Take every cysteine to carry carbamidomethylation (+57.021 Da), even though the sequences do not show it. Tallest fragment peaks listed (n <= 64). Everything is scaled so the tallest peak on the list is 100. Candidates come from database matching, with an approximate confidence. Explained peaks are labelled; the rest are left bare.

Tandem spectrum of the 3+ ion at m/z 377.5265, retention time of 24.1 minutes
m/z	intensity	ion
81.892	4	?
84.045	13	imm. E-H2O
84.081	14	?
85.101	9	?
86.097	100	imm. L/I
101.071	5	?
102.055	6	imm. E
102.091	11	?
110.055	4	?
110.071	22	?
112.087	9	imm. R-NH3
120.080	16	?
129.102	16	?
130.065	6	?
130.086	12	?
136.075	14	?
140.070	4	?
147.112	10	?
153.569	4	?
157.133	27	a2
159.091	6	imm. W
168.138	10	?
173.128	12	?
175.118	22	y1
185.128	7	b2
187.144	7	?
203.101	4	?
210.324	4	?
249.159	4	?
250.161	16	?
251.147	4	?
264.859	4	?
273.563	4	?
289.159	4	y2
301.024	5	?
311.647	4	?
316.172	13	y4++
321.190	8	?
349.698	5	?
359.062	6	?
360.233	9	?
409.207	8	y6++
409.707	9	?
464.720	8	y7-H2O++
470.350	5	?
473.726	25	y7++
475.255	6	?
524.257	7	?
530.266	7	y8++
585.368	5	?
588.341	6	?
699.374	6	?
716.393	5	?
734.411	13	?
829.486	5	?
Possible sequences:
* ALEADRWNR (prob. 99%)
Modifications: none; Elemental formula: C48H75N17O15; Calculated monoisotopic mass: 1129.5629 Da; Precursor error: -4.6 ppm; Matched intensity: 44%; Cleavages seen: 6 of 8; Protein match: Pyruvate dehydrogenase E1 component (pdhA, A0A0K2GIK6); Location: 773-781; Precursor neutral mass: 1129.558 Da; Stretches of unproven order: A4-D5, R6-W7

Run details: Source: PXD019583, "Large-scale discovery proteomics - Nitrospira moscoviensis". The sample analysed here came from Nitrospira moscoviensis. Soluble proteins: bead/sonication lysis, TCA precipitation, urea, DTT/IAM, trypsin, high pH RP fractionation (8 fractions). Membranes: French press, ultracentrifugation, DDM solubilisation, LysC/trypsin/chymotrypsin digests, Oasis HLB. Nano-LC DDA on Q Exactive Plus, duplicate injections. Experimental condition: run type: fraction series; strain: M-1; genome: NZ_CP011801.1; material: cells; medium: NOB mineral salts medium with nitrite; setting: membrane bioreactor, steady state; extract: soluble protein fraction, high pH reversed-phase fractionated; fraction: high pH fraction 8. Proteins were subjected to digestion with trypsin.